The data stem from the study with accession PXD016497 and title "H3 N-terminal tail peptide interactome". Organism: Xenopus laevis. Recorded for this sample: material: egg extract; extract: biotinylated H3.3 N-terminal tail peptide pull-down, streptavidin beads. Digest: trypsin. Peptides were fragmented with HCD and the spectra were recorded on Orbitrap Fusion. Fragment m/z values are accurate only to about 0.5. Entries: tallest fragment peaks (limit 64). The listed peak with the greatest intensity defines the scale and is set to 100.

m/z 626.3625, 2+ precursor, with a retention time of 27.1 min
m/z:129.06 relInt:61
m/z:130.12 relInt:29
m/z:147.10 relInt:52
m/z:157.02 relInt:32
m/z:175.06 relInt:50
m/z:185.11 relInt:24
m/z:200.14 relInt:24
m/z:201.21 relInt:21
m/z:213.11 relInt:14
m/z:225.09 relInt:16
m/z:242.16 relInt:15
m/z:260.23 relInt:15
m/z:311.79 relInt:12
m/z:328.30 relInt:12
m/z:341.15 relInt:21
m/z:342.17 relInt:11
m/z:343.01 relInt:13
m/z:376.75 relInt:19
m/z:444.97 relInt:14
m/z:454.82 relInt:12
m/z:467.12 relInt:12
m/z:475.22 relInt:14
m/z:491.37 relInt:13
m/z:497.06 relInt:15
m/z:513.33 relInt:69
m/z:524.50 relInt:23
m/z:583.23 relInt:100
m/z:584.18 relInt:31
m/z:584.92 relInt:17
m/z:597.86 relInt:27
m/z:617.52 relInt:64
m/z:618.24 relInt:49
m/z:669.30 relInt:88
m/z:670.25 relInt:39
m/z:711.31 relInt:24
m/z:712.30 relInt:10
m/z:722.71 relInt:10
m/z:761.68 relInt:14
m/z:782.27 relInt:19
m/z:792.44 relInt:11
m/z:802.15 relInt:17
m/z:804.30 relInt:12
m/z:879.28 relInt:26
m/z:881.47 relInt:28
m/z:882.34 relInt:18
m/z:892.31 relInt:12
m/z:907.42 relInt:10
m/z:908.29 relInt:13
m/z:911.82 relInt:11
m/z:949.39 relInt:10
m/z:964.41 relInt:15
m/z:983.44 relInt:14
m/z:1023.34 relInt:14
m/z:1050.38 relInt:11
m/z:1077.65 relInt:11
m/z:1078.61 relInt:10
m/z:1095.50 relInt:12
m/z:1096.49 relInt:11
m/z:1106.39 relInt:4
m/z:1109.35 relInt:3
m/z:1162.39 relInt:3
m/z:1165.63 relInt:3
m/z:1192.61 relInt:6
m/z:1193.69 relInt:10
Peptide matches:
#1 RLTPDQPVGLR - 0.99
Mods: none; Calculated monoisotopic mass: 1250.7095 Da; Backbone bonds with an ion: 7 of 10; Order taken from the database: L2-T3, P4-D5, P7-V8
Explained peaks:
  129.06 a1
  157.02 y1-H2O
  175.06 y1
  242.16 a2
  583.23 b5
  584.18 b5 M+1
  617.52 parent-H2O^2
  618.24 parent-NH3^2
  669.30 y6
  670.25 y6 M+1
  711.31 b6
  712.30 b6 M+1
  881.47 y8
  882.34 y8 M+1
  907.42 b8
  964.41 b9
  1095.50 y10